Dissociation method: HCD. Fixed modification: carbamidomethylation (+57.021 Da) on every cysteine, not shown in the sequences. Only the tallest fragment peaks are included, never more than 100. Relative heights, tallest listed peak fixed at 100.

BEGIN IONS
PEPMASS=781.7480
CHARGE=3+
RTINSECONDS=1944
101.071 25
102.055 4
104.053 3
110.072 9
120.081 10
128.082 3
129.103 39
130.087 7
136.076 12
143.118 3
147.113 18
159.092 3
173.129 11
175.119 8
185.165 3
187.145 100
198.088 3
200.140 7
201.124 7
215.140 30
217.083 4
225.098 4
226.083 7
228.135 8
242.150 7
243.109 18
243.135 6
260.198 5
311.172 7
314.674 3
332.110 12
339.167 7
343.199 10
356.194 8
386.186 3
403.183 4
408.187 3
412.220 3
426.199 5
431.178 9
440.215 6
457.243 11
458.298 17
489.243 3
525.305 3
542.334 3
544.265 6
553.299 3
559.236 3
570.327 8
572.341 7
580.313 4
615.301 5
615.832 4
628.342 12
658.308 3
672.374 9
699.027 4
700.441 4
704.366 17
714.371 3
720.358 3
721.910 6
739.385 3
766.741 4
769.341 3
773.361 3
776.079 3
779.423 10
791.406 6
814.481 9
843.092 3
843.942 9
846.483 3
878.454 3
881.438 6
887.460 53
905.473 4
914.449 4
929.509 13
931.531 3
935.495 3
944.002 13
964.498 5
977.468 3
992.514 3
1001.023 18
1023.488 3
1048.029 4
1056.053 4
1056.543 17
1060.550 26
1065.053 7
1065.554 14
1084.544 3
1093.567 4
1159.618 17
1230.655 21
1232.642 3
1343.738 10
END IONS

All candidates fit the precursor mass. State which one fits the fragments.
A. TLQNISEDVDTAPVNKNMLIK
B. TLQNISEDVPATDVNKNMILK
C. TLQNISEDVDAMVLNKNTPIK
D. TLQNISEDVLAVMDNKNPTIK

D; TLQNISEDVLAVMDNKNPTIK. The b and y ion matches total 16 for A, 16 for B, 19 for C and 25 for D.

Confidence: 0.99
Identified fragments:
  147.113 y1
  260.198 y2
  458.298 y4
  572.341 y5
  700.441 y6
  814.481 y7
  929.509 y8
  1060.550 y9
  1159.618 y10
  580.313 y10^2+
  1230.655 y11
  615.832 y11^2+
  1343.738 y12
  672.374 y12^2+
  721.910 y13^2+
  779.423 y14^2+
  843.942 y15^2+
  887.460 y16^2+
  944.002 y17^2+
  1001.023 y18^2+
  1065.053 y19^2+
  215.140 b2
  343.199 b3
  457.243 b4
  570.327 b5
  129.103 y1-H2O
  130.087 y1-NH3
  878.454 y16-H2O^2+
  935.495 y17-NH3^2+
  992.514 y18-NH3^2+
  1056.053 y19-H2O^2+
  1056.543 y19-NH3^2+
  440.215 b4-NH3
  553.299 b5-NH3
  187.145 a2
  542.334 a5
  776.079 prec-NH3^3+
  173.129 IS-CO internal
  200.140 NI-CO internal
  201.124 IS internal
  217.083 SE internal
  228.135 NI internal
  242.150 LQ internal
  243.109 QN internal
  332.110 SED internal
  356.194 LQN internal
  431.178 SEDV internal
  101.071 Imm-Q
  102.055 Imm-E
  104.053 Imm-M
  1065.554 y19^2+ iso1